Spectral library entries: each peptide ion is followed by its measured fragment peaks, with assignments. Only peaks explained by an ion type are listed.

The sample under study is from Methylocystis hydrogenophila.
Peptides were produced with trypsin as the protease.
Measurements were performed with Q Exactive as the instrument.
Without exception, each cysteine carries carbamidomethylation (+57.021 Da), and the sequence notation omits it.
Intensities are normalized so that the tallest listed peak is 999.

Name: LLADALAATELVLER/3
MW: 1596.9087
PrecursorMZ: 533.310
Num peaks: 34
157.133 191 internal-LA-CO
175.119 619 y(1)
185.128 127 internal-LA
187.071 133 internal-AD
199.180 806 a(2)
203.102 154 internal-TE-CO
213.087 66 internal-TE-H2O
215.140 66 internal-EL-CO
227.175 366 b(2)
231.097 140 internal-TE
243.134 59 internal-EL
256.164 73 internal-ALA
258.108 437 internal-ADA
287.134 50 y(2)-NH3
298.211 51 b(3)
300.155 263 internal-LAD
304.162 344 y(2)
371.192 316 internal-LADA
413.239 73 b(4)
417.246 799 y(3)
484.278 238 b(5)
516.314 999 y(4)
597.360 182 b(6)
629.399 963 y(5)
668.398 186 b(7)
740.429 50 y(6)-H2O
758.439 526 y(6)
822.473 58 b(9)-H2O
859.490 497 y(7)
912.520 264 y(8)-H2O
930.524 288 y(8)
951.519 155 b(10)-H2O
983.552 302 y(9)-H2O
1001.563 224 y(9)
Reliability: 99%

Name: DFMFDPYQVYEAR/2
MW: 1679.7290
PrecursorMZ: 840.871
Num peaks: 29
120.081 90 immonium F
136.076 34 immonium Y
175.119 51 y(1)
233.129 32 internal-PY-CO
235.108 500 a(2)
246.156 98 y(2)
251.121 92 internal-FM-CO
261.124 34 internal-PY
263.103 648 b(2)
279.117 43 internal-FM
375.199 44 y(3)
376.136 13 b(3)-H2O
389.182 66 internal-PYQ
394.143 290 b(3)
488.249 22 internal-PYQV
504.206 15 internal-DPYQ
513.258 87 y(8)²⁺
538.262 115 y(4)
541.210 16 b(4)
570.769 14 y(9)²⁺
637.330 103 y(5)
765.389 89 y(6)
928.450 63 y(7)
1008.478 27 y(8)-NH3
1025.505 999 y(8)
1123.499 16 y(9)-NH3
1140.531 328 y(9)
1287.601 245 y(10)
1418.643 53 y(11)
Reliability: 99%

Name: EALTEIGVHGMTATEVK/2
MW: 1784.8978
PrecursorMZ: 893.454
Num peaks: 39
129.102 163 y(1)-H2O
130.086 146 y(1)-NH3
147.113 278 y(1)
173.092 125 a(2)
201.087 525 b(2)
213.087 77 internal-TE-H2O
231.097 145 internal-TE
246.181 421 y(2)
300.156 107 internal-EIG
314.171 220 b(3)
397.208 277 b(4)-H2O
415.218 175 b(4)
476.272 107 y(4)
487.241 101 y(9)²⁺
526.250 358 b(5)-H2O
544.261 286 b(5)
547.311 89 y(5)
565.288 100 y(11)²⁺
621.829 149 y(12)²⁺
639.333 100 b(6)-H2O
648.358 104 y(6)
686.353 106 y(13)²⁺
696.354 103 b(7)-H2O
697.348 85 b(14)-H2O²⁺
714.366 106 b(7)
736.874 290 y(14)²⁺
793.418 165 y(15)²⁺
836.417 538 y(8)
884.452 428 precursor-H2O²⁺
950.490 126 b(9)
973.477 820 y(9)
1072.543 191 y(10)
1129.567 999 y(11)
1242.651 402 y(12)
1371.692 189 y(13)
1472.740 203 y(14)
1522.726 96 b(15)-H2O
1540.730 184 b(15)
1639.802 82 b(16)
Reliability: 99%

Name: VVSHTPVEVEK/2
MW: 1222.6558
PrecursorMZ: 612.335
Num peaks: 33
102.055 127 immonium E
110.072 345 immonium H
129.102 999 y(1)-H2O
130.086 351 y(1)-NH3
147.113 651 y(1)
171.149 769 a(2)
197.103 70 internal-SH-CO
199.145 301 b(2)
225.098 345 internal-SH
239.114 126 internal-HT
258.145 225 y(2)-H2O
276.154 243 y(2)
326.146 189 internal-SHT
375.224 122 y(3)
395.237 125 a(4)
423.234 161 b(4)
460.744 259 y(8)-H2O²⁺
469.750 248 y(8)²⁺
504.261 733 y(4)
513.269 430 y(9)²⁺
524.285 313 b(5)
553.800 64 y(10)-H2O²⁺
554.290 122 y(10)-NH3²⁺
562.800 194 y(10)²⁺
603.332 286 y(5)
700.387 766 y(6)
801.437 479 y(7)
849.446 224 b(8)
938.493 164 y(8)
948.509 56 b(9)
1007.509 71 y(9)-H2O
1025.525 408 y(9)
1077.553 70 b(10)
Reliability: 99%